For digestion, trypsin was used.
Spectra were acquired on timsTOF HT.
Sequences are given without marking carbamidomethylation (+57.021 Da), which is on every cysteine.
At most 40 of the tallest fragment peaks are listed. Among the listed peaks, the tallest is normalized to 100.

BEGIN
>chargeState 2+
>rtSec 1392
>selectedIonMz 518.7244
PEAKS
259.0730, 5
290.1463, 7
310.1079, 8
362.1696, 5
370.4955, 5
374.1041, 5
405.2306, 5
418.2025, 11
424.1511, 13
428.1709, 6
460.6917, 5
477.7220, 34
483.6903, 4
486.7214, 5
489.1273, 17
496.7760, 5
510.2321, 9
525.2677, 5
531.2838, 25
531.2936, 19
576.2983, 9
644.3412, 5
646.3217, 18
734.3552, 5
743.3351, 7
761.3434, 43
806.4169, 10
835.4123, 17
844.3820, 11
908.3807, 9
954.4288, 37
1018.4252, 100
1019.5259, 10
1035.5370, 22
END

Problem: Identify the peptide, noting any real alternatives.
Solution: QM[+15.9949]DDLQDR (secure)

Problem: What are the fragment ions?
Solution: 259.0730 = b2-NH3; 290.1463 = y2; 374.1041 = b3-NH3; 418.2025 = y3; 486.7214 = precursor-CH4SO 2+; 489.1273 = b4-NH3; 531.2838 = y4; 646.3217 = y5; 743.3351 = y6-H2O; 761.3434 = y6; 844.3820 = y7-CH4SO; 908.3807 = y7

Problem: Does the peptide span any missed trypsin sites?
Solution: Zero.